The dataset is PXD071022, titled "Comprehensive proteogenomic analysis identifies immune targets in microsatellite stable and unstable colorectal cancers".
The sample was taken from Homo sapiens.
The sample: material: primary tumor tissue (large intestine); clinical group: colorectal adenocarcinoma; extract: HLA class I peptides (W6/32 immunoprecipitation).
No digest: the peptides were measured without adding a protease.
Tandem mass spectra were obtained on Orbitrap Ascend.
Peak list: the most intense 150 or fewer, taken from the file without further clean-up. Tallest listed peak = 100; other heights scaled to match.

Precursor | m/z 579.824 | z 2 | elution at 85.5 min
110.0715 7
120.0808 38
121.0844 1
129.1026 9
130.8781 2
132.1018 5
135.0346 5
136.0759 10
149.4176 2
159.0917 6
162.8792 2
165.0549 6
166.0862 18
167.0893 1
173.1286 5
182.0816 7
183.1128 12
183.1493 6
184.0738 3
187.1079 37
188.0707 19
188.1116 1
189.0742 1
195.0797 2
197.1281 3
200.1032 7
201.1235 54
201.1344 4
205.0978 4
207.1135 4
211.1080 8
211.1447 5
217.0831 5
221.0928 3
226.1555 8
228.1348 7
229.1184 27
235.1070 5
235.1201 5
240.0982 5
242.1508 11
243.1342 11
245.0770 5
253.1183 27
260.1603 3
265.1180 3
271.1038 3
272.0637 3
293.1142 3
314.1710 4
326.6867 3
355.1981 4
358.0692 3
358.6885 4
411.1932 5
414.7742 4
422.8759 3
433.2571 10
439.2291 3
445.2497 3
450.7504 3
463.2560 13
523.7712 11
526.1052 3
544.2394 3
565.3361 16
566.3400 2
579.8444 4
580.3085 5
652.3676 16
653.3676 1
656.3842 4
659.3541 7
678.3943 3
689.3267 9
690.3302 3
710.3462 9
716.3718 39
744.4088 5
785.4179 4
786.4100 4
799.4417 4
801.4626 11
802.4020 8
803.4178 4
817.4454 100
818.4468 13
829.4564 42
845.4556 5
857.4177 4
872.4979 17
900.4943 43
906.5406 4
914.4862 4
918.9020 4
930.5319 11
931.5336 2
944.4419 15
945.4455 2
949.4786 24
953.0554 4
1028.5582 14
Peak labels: y1 (166.0862), y2 (253.1183), y4 (463.2560), y7 (817.4454), y8 (930.5319), b2 (229.1184), y2-H2O (235.1070), y4-H2O (445.2497), y7-H2O (799.4417), b2-H2O (211.1080), a2 (201.1235), PKE internal (355.1981), PKEPL internal (565.3361), PKEPLS internal (652.3676), imm. F (120.0808), imm. F M+1 (121.0844), y1 M+1 (167.0893), PKEPL internal M+1 (566.3400), PKEPLS internal M+1 (653.3676), y7 M+1 (818.4468), y8 M+1 (931.5336)
Proposed sequence: EVIPKEPLSF
Confidence in the match: firm
Chemical formula: C55H87N11O16
Calculated mass: 1157.6332 Da
Intensity explained: 37%
Bonds covered: 5 of 9
Taxon: Homo sapiens
Residues whose order the peaks leave open: E1-V2, P4-E6, P7-L8